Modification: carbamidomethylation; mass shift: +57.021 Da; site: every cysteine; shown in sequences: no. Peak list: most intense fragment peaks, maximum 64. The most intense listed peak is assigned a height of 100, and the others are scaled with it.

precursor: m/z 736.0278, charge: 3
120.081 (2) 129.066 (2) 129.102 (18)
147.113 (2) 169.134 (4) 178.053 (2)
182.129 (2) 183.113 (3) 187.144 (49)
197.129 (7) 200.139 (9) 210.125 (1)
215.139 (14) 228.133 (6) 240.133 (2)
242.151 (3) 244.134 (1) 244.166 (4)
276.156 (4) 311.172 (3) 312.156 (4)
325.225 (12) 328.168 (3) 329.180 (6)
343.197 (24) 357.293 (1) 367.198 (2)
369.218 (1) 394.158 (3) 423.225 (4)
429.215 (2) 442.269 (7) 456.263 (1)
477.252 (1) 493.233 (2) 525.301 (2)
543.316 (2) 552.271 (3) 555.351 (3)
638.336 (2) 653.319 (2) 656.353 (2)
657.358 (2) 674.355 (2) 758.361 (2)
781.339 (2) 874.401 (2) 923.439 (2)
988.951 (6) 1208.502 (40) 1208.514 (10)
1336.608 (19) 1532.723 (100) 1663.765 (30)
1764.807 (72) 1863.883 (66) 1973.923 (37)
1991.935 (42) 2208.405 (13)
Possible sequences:
1) TLQVTMPVKPTNDNDEFEK | 0.99
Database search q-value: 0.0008; Precursor neutral mass: 2205.062 Da
Annotation:
120.081 (2) [F immonium] 129.066 (2) [unassigned] 129.102 (18) [y1-H2O]
147.113 (2) [y1] 169.134 (4) [unassigned] 178.053 (2) [unassigned]
182.129 (2) [unassigned] 183.113 (3) [unassigned] 187.144 (49) [a2]
197.129 (7) [b2-H2O] 200.139 (9) [internal-QV-CO] 210.125 (1) [unassigned]
215.139 (14) [b2] 228.133 (6) [internal-QV] 240.133 (2) [unassigned]
242.151 (3) [internal-LQ] 244.134 (1) [unassigned] 244.166 (4) [unassigned]
276.156 (4) [y2] 311.172 (3) [internal-QVT-H2O] 312.156 (4) [unassigned]
325.225 (12) [internal-PVK] 328.168 (3) [internal-MPV] 329.180 (6) [internal-QVT]
343.197 (24) [b3] 357.293 (1) [unassigned] 367.198 (2) [unassigned]
369.218 (1) [unassigned] 394.158 (3) [unassigned] 423.225 (4) [y3]
429.215 (2) [internal-VTMP] 442.269 (7) [b4] 456.263 (1) [internal-MPVK]
477.252 (1) [unassigned] 493.233 (2) [unassigned] 525.301 (2) [b5-H2O]
543.316 (2) [b5] 552.271 (3) [y4] 555.351 (3) [unassigned]
638.336 (2) [unassigned] 653.319 (2) [unassigned] 656.353 (2) [b6-H2O]
657.358 (2) [unassigned] 674.355 (2) [b6] 758.361 (2) [y13-NH3²⁺]
781.339 (2) [y6] 874.401 (2) [y15-NH3²⁺] 923.439 (2) [y16-H2O²⁺]
988.951 (6) [unassigned] 1208.502 (40) [y10] 1208.514 (10) [unassigned]
1336.608 (19) [y11] 1532.723 (100) [y13] 1663.765 (30) [y14]
1764.807 (72) [y15] 1863.883 (66) [y16] 1973.923 (37) [y17-H2O]
1991.935 (42) [y17] 2208.405 (13) [unassigned]

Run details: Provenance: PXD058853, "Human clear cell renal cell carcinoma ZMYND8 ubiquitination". Species: Homo sapiens. Sample conditions: strain: HEK293T; material: cell lysate immunoprecipitate; genotype: overexpression of tagged ZMYND8, ubiquitin and SPOP. The protein sample was treated with trypsin for digestion. The instrument used was LTQ Orbitrap Elite. These are deconvoluted peaks, so an ion of higher charge, the precursor included, can appear at its 1+ m/z.